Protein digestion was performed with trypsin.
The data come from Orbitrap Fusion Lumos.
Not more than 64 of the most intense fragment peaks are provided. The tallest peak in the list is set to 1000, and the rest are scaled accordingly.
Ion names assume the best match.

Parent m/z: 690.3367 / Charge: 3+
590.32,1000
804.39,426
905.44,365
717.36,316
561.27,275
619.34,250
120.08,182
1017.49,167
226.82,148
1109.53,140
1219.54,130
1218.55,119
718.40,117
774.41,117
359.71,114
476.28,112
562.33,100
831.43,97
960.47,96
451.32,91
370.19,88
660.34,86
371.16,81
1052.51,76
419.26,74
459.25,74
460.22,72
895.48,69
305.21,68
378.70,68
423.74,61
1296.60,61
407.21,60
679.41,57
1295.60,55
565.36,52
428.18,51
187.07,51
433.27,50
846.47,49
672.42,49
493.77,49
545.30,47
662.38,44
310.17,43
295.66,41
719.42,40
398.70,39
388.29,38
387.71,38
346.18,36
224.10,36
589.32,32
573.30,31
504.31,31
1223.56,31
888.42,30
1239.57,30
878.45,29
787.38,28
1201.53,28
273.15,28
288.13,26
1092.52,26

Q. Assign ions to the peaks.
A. [(590.32, "b3"), (804.39, "y8"), (905.44, "y9"), (717.36, "y7"), (561.27, "y5"), (120.08, "imm(F)"), (1017.49, "b8"), (1109.53, "y11"), (774.41, "b5"), (476.28, "b2"), (562.33, "a3"), (831.43, "b6"), (960.47, "b7"), (660.34, "y6"), (371.16, "internal-PSGE"), (1052.51, "y10"), (419.26, "b1"), (459.25, "b2-NH3"), (460.22, "y4"), (305.21, "tag ion"), (1296.60, "y13 M+1"), (1295.60, "y13"), (428.18, "internal-PSGEG"), (187.07, "internal-GE"), (346.18, "y3"), (573.30, "b3-NH3"), (888.42, "y9-NH3"), (787.38, "y8-NH3")]

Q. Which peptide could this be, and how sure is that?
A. [+304.2071]-NGNPSGEGFTSGVTNNGR
Chance of being right: 99%
Apparently also in the isolation window: [+304.2071]-QADVQASAVSENNK[+304.2071] (3+), giving y1 451.32, b2 504.31, y2 565.36, b3 619.34, y3 679.41, b4 718.40, b5 846.47, y5 895.48